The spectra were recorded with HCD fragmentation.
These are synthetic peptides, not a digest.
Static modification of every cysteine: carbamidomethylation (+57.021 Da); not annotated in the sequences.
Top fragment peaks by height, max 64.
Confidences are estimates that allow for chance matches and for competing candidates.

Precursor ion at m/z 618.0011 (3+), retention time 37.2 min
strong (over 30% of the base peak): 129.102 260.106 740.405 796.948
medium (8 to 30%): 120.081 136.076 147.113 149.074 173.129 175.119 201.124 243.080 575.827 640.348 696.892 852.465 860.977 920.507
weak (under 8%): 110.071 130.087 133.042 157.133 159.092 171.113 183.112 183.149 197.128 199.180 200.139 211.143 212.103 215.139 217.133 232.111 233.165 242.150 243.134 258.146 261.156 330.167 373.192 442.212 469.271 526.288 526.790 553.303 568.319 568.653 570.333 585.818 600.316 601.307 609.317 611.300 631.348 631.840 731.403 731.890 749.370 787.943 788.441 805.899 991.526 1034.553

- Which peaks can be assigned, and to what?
  m/z 175.119: y1
m/z 570.333: y5
m/z 469.271: y8(2+)
m/z 526.288: y9(2+)
m/z 575.827: y10(2+)
m/z 640.348: y11(2+)
m/z 696.892: y12(2+)
m/z 740.405: y13(2+)
m/z 796.948: y14(2+)
m/z 860.977: y15(2+)
m/z 260.106: b2
m/z 373.192: b3
m/z 553.303: y5-17
m/z 920.507: y8-17
m/z 1034.553: y9-17
m/z 631.348: y11-18(2+)
m/z 631.840: y11-17(2+)
m/z 731.403: y13-18(2+)
m/z 731.890: y13-17(2+)
m/z 787.943: y14-18(2+)
m/z 788.441: y14-17(2+)
m/z 852.465: y15-17(2+)
m/z 243.080: b2-17
m/z 442.212: b4-18
m/z 232.111: a2
m/z 171.113: internal LG
m/z 173.129: internal LS-28
m/z 183.112: internal LS-18
m/z 183.149: internal PL-28
m/z 201.124: internal LS
m/z 211.143: internal PL
m/z 212.103: internal NP
m/z 215.139: internal IE-28
m/z 242.150: internal QL
m/z 243.134: internal IE
m/z 330.167: internal SIE
m/z 526.790: y9(2+) M+1

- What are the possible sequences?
  MQLSIEVNPNRPLGQR
Estimated confidence: 99%

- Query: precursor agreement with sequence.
  The error is +1.6 ppm, given a calculated m/z of 618.0001.